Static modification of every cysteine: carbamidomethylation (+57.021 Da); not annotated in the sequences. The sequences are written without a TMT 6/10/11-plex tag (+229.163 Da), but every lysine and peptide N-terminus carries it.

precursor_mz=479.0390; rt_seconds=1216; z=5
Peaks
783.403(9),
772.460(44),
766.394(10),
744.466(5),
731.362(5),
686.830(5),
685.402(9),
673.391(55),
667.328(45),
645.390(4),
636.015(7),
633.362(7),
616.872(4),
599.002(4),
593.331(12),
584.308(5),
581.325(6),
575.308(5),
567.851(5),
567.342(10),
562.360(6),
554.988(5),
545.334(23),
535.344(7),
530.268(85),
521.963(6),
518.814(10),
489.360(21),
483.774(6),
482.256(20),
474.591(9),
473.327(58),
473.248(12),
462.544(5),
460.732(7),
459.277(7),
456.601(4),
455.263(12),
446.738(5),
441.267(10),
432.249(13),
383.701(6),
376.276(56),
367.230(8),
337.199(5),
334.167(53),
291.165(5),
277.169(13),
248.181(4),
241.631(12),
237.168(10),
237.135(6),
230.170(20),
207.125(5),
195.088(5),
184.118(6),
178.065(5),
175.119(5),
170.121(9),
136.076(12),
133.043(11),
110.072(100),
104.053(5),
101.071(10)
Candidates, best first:
1) HDVMAHVHTFGHCCPK	high, 99%
Modifications: only the fixed ones; Formula: C98[13C]8H161N29[15N]2O26S3; Monoisotopic mass: 2390.1600 Da; Mass error: -0.6 ppm; Explained intensity: 36%; Bond coverage: 10 of 15; From protein: Adenylosuccinate lyase (Adsl, A6HSY1)
Peak identities:
104.05 → imm. M
110.07 → imm. H
133.04 → imm. C(cam)
184.12 → b(1)^2
230.17 → tag ion
237.17 → y(2)^2
241.63 → b(2)^2
291.17 → b(3)^2
367.23 → b(1)
376.28 → y(1)
460.73 → b(6)^2
473.33 → y(2)
482.26 → b(2)
581.33 → b(3)
633.36 → y(3)
686.83 → y(9)^2
731.36 → b(11)^2
783.40 → b(5)

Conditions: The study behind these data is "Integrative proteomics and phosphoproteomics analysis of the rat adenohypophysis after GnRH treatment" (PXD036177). Taxonomy: Rattus norvegicus. Recorded for this sample: material: adenohypophysis; multiplexed conditions: negative control and GnRH (gonadorelin) treated. The protease here was trypsin. Data were collected with HCD fragmentation on Q Exactive HF.